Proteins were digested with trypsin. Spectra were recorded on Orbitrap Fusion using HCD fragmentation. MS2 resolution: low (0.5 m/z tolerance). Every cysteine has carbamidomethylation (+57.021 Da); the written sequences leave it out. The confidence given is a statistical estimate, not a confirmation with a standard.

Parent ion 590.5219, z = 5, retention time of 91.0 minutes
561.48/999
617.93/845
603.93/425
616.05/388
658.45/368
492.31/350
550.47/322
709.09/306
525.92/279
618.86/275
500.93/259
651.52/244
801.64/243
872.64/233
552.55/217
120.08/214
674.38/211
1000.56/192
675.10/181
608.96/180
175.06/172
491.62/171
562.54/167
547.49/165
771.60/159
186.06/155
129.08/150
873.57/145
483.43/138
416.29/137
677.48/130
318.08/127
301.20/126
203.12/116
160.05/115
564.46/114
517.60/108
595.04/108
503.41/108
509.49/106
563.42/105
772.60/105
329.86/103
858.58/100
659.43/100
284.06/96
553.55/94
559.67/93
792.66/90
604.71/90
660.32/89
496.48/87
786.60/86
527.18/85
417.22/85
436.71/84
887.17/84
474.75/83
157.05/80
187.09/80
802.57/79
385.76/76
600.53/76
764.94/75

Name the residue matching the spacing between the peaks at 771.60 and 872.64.
The match is threonine (T): gap 101.04, residue mass 101.05.

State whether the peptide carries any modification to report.
The answer is no.

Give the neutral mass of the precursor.
Multiplying (m/z − 1.00728) by 5 gives a neutral mass of 2947.573 Da.

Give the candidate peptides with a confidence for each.
KYRPQTFEALIGQDAMVQTLGNAIKR
Confidence in the match: 0.99

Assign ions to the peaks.
| m/z | ion |
|---|---|
| 561.48 | b9++ |
| 617.93 | b10++ |
| 616.05 | y11++ |
| 658.45 | y6 |
| 709.09 | y13++ |
| 525.92 | b8++ |
| 500.93 | y9++ |
| 651.52 | y12++ |
| 801.64 | y15++ |
| 872.64 | y8 |
| 120.08 | immonium F |
| 674.38 | b11++ |
| 1000.56 | y9 |
| 175.06 | y1 |
| 771.60 | y7 |
| 873.57 | y8 isotope |
| 416.29 | y3 |
| 329.86 | y6++ |
| 659.43 | y6 isotope |

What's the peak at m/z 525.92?
m/z 525.92: b8++, the first 8 residues (KYRPQTFE), charge 2+.

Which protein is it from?
DNA polymerase III subunit gamma/tau (dnaX, A0ABU5LRI1, Sphingomonas sanguinis), residues 29 to 54.

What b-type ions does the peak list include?
b8, b9, b10 and b11.